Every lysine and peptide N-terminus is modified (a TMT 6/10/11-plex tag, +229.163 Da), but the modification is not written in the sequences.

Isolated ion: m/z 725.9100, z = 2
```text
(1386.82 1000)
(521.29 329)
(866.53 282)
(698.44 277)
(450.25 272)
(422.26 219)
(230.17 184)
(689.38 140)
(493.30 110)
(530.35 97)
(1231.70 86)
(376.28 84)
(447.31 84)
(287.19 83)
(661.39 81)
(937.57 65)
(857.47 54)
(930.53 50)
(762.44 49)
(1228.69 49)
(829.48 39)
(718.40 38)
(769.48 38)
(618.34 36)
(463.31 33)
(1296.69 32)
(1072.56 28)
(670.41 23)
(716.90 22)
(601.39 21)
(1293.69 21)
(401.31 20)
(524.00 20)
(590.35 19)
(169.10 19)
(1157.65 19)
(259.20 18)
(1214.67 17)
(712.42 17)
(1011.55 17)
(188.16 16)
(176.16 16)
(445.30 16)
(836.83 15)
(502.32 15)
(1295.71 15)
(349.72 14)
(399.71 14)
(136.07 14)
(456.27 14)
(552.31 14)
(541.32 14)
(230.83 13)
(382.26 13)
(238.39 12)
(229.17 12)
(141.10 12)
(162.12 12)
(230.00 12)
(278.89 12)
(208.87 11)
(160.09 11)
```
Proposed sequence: GYAPAPAM[+15.9949]AK - 99%
Precursor error: -0.1 ppm
Backbone bonds with an ion: 8 of 9
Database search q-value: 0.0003
Neutral mass: 1449.805 Da
Matched peaks: 521.29: b3 | 866.53: y7-64 | 698.44: y5-64 | 450.25: b2 | 422.26: a2 | 230.17: cleaved tag | 689.38: b5 | 493.30: a3 | 530.35: y3-64 | 376.28: y1 | 447.31: y2 | 287.19: b1 | 661.39: a5 | 937.57: y8-64 | 857.47: b7 | 930.53: y7 | 762.44: y5 | 829.48: a7 | 769.48: y6-64 | 618.34: b4 | 716.90: parent-18^2+ | 601.39: y4-64 | 590.35: a4 | 259.20: a1 | 1011.55: b9-64 | 136.07: Y immonium

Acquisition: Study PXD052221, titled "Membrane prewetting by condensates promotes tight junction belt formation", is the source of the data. Taxonomy: Canis lupus familiaris. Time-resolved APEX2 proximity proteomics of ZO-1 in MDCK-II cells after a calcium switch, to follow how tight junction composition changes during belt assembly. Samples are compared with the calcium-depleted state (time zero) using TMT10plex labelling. The sample: strain: MDCK-II. Digestion of the proteins employed trypsin. Measured on Orbitrap Fusion Lumos.